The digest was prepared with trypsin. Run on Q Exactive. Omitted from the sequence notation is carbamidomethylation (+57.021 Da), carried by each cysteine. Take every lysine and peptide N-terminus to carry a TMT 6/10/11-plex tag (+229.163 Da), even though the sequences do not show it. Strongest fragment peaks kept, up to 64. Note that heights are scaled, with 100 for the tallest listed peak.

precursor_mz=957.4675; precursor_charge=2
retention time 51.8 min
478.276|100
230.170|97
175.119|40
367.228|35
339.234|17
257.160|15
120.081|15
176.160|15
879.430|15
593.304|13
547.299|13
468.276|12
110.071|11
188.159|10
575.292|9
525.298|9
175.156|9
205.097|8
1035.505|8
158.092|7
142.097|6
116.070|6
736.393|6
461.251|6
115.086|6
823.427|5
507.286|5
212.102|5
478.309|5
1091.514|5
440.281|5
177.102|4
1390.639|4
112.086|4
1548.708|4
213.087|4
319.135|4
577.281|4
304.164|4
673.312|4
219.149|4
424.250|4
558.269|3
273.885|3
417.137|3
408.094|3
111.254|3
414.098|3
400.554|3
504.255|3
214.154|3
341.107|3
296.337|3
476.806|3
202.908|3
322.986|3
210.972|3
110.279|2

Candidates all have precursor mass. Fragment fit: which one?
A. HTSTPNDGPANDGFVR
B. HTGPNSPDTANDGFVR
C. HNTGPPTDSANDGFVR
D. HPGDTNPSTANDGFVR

B, namely HTGPNSPDTANDGFVR.

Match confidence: 99%
Peak labels: 110.071 H immonium, 112.086 R-NH3 immonium, 120.081 F immonium, 158.092 y1-NH3, 175.119 y1, 177.102 int GF-CO, 205.097 int GF, 212.102 int PN, 213.087 int PD, 230.170 tag ion, 257.160 y2-NH3, 304.164 int GFV, 339.234 a1, 367.228 b1, 440.281 a2, 461.251 y4-NH3, 468.276 b2, 478.276 y4, 507.286 b3-H2O, 525.298 b3, 575.292 y5-H2O, 593.304 y5, 736.393 b5, 823.427 b6, 879.430 y8, 1035.505 b8, 1091.514 y10